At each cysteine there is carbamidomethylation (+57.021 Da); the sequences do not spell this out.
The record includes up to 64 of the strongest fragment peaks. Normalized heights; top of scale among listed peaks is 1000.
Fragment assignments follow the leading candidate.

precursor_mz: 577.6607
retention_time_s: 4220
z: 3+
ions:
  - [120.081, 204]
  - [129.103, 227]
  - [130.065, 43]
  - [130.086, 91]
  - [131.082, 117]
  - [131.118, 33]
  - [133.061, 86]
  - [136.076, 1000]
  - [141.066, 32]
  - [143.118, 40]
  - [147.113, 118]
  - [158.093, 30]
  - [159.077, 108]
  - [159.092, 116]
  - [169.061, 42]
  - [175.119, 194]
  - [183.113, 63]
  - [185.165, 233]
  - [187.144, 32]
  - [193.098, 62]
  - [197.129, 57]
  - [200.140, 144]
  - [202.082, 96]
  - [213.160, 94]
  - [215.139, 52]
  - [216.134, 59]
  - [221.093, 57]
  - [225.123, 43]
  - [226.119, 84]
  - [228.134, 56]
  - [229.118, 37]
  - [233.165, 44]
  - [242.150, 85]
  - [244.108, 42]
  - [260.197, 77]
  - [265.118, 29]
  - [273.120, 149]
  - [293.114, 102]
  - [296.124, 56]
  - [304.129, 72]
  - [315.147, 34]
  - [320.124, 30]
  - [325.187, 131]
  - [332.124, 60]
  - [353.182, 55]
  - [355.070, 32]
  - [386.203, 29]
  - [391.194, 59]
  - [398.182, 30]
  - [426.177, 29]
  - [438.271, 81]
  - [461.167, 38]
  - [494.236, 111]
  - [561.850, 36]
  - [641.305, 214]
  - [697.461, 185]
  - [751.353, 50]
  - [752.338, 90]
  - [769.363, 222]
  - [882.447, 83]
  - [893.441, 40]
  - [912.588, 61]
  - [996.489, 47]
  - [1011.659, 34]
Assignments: y1+ = 147.113 | y2+ = 260.197 | y3++ = 187.144 | y6+ = 697.461 | y8+ = 912.588 | y9+ = 1011.659 | y1-H2O+ = 129.103 | y1-NH3+ = 130.086 | y10-NH3++ = 561.850 | b2-H2O+ = 169.061 | b3-H2O+ = 332.124 | b4-H2O+ = 461.167 | a2+ = 159.077 | int. PQV = 325.187 | int. PQVI = 438.271 | imm Y = 136.076
Leading candidate: EGYELQVSKPQVIIK (confidence 0.90)
Molecular formula: C79H131N19O24
Monoisotopic mass: 1729.9614 Da
Error: -0.7 ppm
Matched intensity: 38%
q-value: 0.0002
Probably co-isolated: SANIQFGFDR, charge 2, m/z 577.78; its peaks: y1+ = 175.119 | b3+ = 273.120 | b4+ = 386.203 | y4+ = 494.236 | y5+ = 641.305 | y6+ = 769.363 | y7+ = 882.447 | y8+ = 996.489

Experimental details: Sample origin: Staphylococcus aureus. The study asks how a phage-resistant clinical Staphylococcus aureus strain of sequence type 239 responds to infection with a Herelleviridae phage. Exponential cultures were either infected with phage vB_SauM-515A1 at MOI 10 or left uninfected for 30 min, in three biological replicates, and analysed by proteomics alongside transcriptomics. Digestion enzyme: trypsin. Instrument | Q Exactive HF.